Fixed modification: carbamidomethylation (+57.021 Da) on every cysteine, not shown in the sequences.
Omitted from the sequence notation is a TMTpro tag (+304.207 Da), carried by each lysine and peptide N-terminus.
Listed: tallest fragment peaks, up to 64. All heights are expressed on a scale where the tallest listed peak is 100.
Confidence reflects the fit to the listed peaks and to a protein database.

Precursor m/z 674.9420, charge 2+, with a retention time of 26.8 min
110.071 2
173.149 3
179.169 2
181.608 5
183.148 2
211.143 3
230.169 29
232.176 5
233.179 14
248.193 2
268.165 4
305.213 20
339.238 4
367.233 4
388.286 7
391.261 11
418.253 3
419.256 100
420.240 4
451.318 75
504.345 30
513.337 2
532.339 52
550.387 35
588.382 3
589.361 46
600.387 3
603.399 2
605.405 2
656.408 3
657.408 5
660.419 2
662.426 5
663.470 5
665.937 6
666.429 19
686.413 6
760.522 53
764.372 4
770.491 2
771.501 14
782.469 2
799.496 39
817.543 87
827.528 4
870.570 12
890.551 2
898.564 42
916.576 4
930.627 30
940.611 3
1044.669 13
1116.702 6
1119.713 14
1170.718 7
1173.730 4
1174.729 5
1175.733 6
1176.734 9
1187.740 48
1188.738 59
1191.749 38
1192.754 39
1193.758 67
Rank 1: NIGPLVK [0.99]
Mods: only the fixed ones | Theoretical neutral mass: 1347.8735 Da | Mass error: -3.0 ppm | Backbone bonds with an ion: 6 of 6 | Organism: Homo sapiens | Neutral mass: 1347.869 Da | Stretches of unproven order: none
Fragment ions: y1 451.318, y2 550.387, y3 663.470, y4 760.522, y5 817.543, y6 930.627, b1 419.256, b2 532.339, b3 589.361, b4 686.413, b5 799.496, b6 898.564, b5-NH3 782.469, a1 391.261, a2 504.345, a5 771.501, a6 870.570, p-H2O++ 665.937, p-NH3++ 666.429, int PL-CO 183.148, int PL 211.143, int IGP 268.165, int GPLV 367.233, intact tag 305.213

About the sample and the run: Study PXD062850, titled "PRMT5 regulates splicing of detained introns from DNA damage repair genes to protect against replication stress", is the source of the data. Organism(s): Homo sapiens. Sample details: material: Merkel cell carcinoma cells. Proteolysis was carried out with trypsin. Setup: Orbitrap Eclipse, HCD.